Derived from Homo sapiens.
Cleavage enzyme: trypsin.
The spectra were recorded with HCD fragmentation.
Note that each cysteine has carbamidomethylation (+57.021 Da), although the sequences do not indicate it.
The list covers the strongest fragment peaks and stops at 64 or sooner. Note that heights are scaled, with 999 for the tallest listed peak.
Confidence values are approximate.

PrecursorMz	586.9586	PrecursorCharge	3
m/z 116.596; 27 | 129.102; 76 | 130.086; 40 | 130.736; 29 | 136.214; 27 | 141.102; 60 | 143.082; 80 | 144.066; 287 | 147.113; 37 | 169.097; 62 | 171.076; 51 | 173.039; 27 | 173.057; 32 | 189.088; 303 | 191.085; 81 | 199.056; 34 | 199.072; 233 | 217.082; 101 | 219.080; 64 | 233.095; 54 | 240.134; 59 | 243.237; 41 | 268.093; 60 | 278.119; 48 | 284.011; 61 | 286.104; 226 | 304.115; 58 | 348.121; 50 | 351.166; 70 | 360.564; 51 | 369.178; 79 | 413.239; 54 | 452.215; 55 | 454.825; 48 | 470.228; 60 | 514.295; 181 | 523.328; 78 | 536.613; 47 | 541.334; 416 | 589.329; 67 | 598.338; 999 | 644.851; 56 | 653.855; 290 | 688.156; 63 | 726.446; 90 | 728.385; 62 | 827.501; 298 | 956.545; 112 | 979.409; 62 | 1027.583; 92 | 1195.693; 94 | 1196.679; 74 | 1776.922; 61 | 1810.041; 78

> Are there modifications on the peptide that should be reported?
Yes, namely deamidation on N1.

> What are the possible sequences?
N[Deamidated]TSMEPAAETGKPPTVK 0.99

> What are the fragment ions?
y1-H2O 129.102 | y1-NH3 130.086 | int PA-CO 141.102 | int AA 143.082 | y1 147.113 | int PA 169.097 | a2 189.088 | int SM-CO 191.085 | b2-H2O 199.072 | b2 217.082 | int SM 219.080 | int PAA 240.134 | b3-H2O 286.104 | b3 304.115 | int SME 348.121 | int EPAA 369.178 | int PAAET 470.228 | y10++ 514.295 | y5-H2O 523.328 | y5 541.334 | y12-H2O++ 589.329 | y12++ 598.338 | y13-H2O++ 653.855 | y7 726.446 | y14++ 728.385 | y8 827.501 | y9 956.545 | y10 1027.583

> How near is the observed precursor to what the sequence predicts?
Since the calculated m/z is 586.9575, the error works out to +1.9 ppm.